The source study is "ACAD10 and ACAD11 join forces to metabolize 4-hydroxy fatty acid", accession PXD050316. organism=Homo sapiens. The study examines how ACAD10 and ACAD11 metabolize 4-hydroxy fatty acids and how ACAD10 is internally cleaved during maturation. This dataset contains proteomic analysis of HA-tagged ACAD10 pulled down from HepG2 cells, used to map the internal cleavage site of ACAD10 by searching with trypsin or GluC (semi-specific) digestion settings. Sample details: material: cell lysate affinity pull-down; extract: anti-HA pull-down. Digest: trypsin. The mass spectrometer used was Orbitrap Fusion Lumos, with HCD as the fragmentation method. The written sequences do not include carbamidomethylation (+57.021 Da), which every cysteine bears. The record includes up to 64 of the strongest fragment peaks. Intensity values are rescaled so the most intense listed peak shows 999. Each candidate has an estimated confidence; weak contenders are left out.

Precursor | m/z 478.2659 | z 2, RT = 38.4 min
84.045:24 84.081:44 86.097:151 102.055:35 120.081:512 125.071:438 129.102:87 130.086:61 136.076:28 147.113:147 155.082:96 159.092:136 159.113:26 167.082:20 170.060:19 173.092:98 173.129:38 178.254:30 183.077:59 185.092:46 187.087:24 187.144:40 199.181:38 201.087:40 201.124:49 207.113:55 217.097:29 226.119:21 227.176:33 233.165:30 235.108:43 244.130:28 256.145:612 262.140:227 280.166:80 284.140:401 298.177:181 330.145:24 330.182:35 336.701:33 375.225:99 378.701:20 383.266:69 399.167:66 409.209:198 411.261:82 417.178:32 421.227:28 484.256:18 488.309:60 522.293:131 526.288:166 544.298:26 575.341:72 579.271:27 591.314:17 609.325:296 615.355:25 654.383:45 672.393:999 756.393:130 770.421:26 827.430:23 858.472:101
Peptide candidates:
- PWPSLLDK (almost certain)
Error: -0.2 ppm | Backbone bonds with an ion: 7 of 7
Interpreted peaks:
- immonium K-NH3, 84.081
- immonium L/I, 86.097
- y1-H2O, 129.102
- y1-NH3, 130.086
- y1, 147.113
- immonium W, 159.092
- internal-PS-H2O, 167.082
- internal-SL-CO, 173.129
- internal-PS, 185.092
- internal-LL-CO, 199.181
- internal-SL, 201.124
- internal-LL, 227.176
- y2-H2O, 244.130
- a2, 256.145
- y2, 262.140
- internal-PSL-H2O, 280.166
- b2, 284.140
- internal-PSL, 298.177
- y6^2, 336.701
- y3, 375.225
- internal-PSLL, 411.261
- y7-NH3^2, 421.227
- internal-WPSL, 484.256
- y4, 488.309
- internal-PSLLD, 526.288
- y5, 575.341
- y6-H2O, 654.383
- y6, 672.393
- y7, 858.472